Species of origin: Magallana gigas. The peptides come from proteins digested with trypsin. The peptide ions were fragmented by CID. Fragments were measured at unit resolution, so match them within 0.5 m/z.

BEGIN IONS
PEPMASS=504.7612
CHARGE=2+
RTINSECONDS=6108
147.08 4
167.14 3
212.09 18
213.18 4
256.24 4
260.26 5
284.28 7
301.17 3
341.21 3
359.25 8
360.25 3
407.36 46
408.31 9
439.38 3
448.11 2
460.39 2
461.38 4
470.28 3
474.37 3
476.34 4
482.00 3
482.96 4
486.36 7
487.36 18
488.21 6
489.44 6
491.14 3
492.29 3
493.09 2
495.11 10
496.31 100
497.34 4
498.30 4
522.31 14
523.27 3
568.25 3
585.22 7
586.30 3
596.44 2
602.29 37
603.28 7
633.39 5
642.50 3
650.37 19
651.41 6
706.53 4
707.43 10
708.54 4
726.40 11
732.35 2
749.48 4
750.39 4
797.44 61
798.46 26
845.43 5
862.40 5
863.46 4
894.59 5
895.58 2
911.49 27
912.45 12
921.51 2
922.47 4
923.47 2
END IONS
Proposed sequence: PNFQDFLK
Chance of being right: 0.99
Alternatives: n/a
Modifications: none | Theoretical neutral mass: 1007.5076 Da | Mass error: +0.2 ppm | Intensity explained: 59% | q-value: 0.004 | Stretches of unproven order: none
Peak annotations: 797.44 is y6 | 407.36 is y3 | 602.29 is b5 | 911.49 is y7 | 798.46 is y6 13C | 650.37 is y5 | 212.09 is b2 | 487.36 is b4 | 522.31 is y4 | 912.45 is y7 13C | 408.31 is y3 13C | 359.25 is b3 | 585.22 is b5-17 | 603.28 is b5 13C | 651.41 is y5 13C | 488.21 is b4 13C | 845.43 is b7-17 | 862.40 is b7 | 260.26 is y2 | 633.39 is y5-17 | 749.48 is b6 | 147.08 is y1 | 586.30 is b5-17 13C | 470.28 is b4-17 | 523.27 is y4 13C | 341.21 is b3-18 | 732.35 is b6-17